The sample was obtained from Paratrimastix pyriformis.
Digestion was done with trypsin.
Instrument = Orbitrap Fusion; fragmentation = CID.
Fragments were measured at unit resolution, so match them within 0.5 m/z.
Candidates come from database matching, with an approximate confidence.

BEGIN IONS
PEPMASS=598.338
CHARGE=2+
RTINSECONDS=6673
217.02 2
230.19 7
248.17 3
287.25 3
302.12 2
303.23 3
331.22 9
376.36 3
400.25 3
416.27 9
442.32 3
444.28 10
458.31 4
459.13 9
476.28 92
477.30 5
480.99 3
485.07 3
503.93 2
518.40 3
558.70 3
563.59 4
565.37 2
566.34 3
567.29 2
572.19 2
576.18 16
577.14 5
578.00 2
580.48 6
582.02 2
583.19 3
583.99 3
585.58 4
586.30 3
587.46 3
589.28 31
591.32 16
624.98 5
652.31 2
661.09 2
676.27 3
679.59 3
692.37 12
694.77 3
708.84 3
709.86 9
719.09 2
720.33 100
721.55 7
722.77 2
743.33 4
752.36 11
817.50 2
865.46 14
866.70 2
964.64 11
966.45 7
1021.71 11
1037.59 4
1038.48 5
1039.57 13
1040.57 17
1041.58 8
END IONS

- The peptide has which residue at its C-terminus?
  R = arginine.

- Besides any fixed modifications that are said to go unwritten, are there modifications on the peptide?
  Yes, a TMT 6/10/11-plex tag on the N-terminus.

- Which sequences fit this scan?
  (tmt)-TLFEPFGR
Confidence: near certain

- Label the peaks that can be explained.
  331.22 [b1], 416.27 [a2], 444.28 [b2], 476.28 [y4], 477.30 [y4 isotope], 589.28 [parent-H2O(2+)], 591.32 [b3], 692.37 [a4], 720.33 [b4], 752.36 [y6], 817.50 [b5], 865.46 [y7], 964.64 [b6], 1021.71 [b7]

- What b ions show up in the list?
  b1, b2, b3, b4, b5, b6 and b7.

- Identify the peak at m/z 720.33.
  The peak at m/z 720.33 is the ion b4, which here means the first 4 residues (TLFE), charge 1+.